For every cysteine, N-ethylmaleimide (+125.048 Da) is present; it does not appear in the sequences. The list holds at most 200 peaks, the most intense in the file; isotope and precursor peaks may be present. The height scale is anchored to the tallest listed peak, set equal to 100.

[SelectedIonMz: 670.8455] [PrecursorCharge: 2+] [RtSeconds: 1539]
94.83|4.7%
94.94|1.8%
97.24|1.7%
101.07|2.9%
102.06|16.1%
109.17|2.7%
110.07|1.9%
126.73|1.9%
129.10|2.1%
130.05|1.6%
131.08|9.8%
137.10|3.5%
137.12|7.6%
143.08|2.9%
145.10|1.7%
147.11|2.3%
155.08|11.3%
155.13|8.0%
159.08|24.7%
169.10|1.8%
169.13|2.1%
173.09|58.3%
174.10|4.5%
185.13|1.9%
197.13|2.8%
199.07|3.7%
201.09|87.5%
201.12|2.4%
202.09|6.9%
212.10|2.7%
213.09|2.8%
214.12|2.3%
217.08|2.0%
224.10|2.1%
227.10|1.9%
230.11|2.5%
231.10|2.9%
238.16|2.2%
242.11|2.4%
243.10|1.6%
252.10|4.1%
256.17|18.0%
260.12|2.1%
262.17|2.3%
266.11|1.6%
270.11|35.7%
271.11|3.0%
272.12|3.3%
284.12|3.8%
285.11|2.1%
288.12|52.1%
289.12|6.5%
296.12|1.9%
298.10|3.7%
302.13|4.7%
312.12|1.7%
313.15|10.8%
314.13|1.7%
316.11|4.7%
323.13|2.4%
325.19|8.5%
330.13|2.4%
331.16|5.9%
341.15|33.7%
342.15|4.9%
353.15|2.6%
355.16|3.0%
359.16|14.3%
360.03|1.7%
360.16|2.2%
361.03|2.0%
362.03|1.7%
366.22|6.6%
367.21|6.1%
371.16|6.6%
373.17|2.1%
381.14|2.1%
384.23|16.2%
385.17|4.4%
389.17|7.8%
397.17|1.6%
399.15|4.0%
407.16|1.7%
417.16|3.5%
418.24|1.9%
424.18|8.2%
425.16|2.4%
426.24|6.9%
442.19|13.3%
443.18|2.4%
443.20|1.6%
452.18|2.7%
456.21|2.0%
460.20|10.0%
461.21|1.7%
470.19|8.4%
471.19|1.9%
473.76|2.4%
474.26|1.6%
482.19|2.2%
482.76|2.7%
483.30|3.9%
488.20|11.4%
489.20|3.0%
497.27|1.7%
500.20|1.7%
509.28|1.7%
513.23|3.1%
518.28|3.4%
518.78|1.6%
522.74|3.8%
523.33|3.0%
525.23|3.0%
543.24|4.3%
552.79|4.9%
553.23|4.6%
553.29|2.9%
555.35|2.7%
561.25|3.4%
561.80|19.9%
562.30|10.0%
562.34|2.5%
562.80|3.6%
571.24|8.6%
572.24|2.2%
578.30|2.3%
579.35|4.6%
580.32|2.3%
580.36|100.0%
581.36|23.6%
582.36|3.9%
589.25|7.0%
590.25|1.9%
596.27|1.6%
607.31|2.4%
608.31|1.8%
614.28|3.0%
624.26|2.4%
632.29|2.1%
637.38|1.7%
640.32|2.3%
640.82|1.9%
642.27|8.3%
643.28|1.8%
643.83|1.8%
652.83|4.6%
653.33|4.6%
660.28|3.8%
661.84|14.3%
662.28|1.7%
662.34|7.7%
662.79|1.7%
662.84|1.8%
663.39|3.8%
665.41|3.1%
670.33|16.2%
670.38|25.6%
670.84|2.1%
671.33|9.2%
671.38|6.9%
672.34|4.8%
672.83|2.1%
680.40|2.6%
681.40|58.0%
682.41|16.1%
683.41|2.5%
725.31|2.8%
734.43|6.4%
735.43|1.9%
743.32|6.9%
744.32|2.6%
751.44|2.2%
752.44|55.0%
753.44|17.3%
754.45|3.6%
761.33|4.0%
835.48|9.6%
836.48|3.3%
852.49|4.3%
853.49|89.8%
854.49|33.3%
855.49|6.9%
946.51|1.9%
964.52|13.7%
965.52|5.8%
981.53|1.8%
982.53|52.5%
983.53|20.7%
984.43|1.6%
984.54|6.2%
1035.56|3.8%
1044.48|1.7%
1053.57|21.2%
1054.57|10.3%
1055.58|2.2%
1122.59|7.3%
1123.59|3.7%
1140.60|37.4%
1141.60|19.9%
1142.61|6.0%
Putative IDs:
1) AESAETATPVQTK(+8)	confident
Modified residues: a heavy SILAC label on K13; Theoretical neutral mass: 1339.6711 Da; Bonds covered: 11 of 12; Organism: Drosophila melanogaster; Neutral mass: 1339.676 Da
Assigned peaks:
* 155.13 = y1+
* 256.17 = y2+
* 384.23 = y3+
* 483.30 = y4+
* 580.36 = y5+
* 681.40 = y6+
* 752.44 = y7+
* 853.49 = y8+
* 982.53 = y9+
* 1053.57 = y10+
* 1140.60 = y11+
* 201.09 = b2+
* 288.12 = b3+
* 359.16 = b4+
* 488.20 = b5+
* 589.25 = b6+
* 660.28 = b7+
* 761.33 = b8+
* 137.12 = y1-H2O+
* 238.16 = y2-H2O+
* 366.22 = y3-H2O+
* 367.21 = y3-NH3+
* 562.34 = y5-H2O+
* 663.39 = y6-H2O+
* 734.43 = y7-H2O+
* 835.48 = y8-H2O+
* 418.24 = y8-H2O++
* 964.52 = y9-H2O+
* 482.76 = y9-H2O++
* 1035.56 = y10-H2O+
* 518.28 = y10-H2O++
* 1122.59 = y11-H2O+
* 561.80 = y11-H2O++
* 270.11 = b3-H2O+
* 341.15 = b4-H2O+
* 470.19 = b5-H2O+
* 571.24 = b6-H2O+
* 642.27 = b7-H2O+
* 743.32 = b8-H2O+
* 173.09 = a2+
* 260.12 = a3+
* 331.16 = a4+
* 460.20 = a5+
* 561.25 = a6+
* 632.29 = a7+
* 661.84 = prec-H2O++
* 670.84 = prec++
* 131.08 = int(SA-CO)
* 159.08 = int(SA)
* 169.13 = int(PV-CO)
* 197.13 = int(PV)
* 199.07 = int(ES-H2O)
* 212.10 = int(QT-H2O)
* 213.09 = int(ET-H2O)
* 217.08 = int(ES)
* 230.11 = int(QT)
* 231.10 = int(ET)
* 284.12 = int(AET-H2O)
* 302.13 = int(AET)
* 325.19 = int(PVQ)
* 373.17 = int(AETA)
* 389.17 = int(SAET)
* 417.16 = int(ESAE)
* 426.24 = int(TPVQ)
* 101.07 = Q immonium
* 102.06 = E immonium
* 174.10 = a2+ isotope
* 202.09 = b2+ isotope
* 271.11 = b3-H2O+ isotope
* 289.12 = b3+ isotope
* 342.15 = b4-H2O+ isotope
* 360.16 = b4+ isotope
* 461.21 = a5+ isotope
* 471.19 = b5-H2O+ isotope
* 489.20 = b5+ isotope
* 518.78 = y10-H2O++ isotope
* 562.30 = y11-H2O++ isotope
* 562.80 = y11-H2O++ 2nd isotope
* 572.24 = b6-H2O+ isotope
* 581.36 = y5+ isotope
* 582.36 = y5+ 2nd isotope
* 590.25 = b6+ isotope
* 643.28 = b7-H2O+ isotope
* 662.34 = prec-H2O++ isotope
* 662.84 = prec-H2O++ 2nd isotope
* 682.41 = y6+ isotope
* 683.41 = y6+ 2nd isotope
* 735.43 = y7-H2O+ isotope
* 744.32 = b8-H2O+ isotope
* 753.44 = y7+ isotope
* 754.45 = y7+ 2nd isotope
* 836.48 = y8-H2O+ isotope
* 854.49 = y8+ isotope
* 855.49 = y8+ 2nd isotope
* 965.52 = y9-H2O+ isotope
* 983.53 = y9+ isotope
* 984.54 = y9+ 2nd isotope
* 1054.57 = y10+ isotope
* 1055.58 = y10+ 2nd isotope
* 1123.59 = y11-H2O+ isotope
* 1141.60 = y11+ isotope
* 1142.61 = y11+ 2nd isotope

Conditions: Organism of origin: Drosophila melanogaster. The sample: strain: S2R+; material: cells; silac mix: Hakai knockdown (heavy) vs lacZ control knockdown (light), forward. Proteolytic enzyme: trypsin. Tandem mass spectra were obtained on Q Exactive Plus by means of HCD fragmentation.